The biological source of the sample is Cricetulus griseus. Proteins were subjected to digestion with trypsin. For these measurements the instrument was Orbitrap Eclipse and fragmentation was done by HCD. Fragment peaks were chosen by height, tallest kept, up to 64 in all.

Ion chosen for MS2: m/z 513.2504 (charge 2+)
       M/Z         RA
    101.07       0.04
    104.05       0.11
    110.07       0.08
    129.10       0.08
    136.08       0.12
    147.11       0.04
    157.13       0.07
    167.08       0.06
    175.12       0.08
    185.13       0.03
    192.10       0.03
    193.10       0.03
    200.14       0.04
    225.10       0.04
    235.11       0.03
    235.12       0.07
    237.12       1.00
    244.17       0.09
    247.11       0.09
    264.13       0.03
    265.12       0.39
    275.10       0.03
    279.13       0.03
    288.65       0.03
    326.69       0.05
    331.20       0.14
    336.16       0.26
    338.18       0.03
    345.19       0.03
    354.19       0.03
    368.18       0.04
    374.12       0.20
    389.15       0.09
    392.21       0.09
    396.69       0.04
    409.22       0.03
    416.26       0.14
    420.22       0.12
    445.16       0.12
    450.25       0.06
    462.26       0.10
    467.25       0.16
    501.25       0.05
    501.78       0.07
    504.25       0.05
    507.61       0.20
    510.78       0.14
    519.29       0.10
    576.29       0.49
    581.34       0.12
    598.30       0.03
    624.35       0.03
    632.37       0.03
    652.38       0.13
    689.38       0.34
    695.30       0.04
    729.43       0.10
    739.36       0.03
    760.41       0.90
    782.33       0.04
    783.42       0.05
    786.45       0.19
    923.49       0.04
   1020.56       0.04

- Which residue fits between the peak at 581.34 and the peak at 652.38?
  The spacing of 71.04 matches alanine (A), whose residue mass is 71.04.

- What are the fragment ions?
  147.11 y1 +K
244.17 y2 +P
331.20 y3 +S
581.34 y5 +IH
652.38 y6 +A
326.69 y6^2+
783.42 y7 +M
392.21 y7^2+
374.12 b3 +[Gln->pyro-Glu]-QMM
445.16 b4 +A
695.30 b6 +IH
782.33 b7 +S
129.10 y1-H2O
450.25 y4-H2O
504.25 prec-H2O^2+
101.07 Q immonium
104.05 M immonium
110.07 H immonium

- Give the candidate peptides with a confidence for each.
  [Gln->pyro-Glu]-QMMAIHSPK
Confidence in the match: secure
Runners-up: -
Probably co-isolated: QYNIPHGPIVGSTR [z=3] - y1 175.12, y4 420.22, y5 519.29, y6 632.37, y7 729.43, y8 786.45, y10 1020.56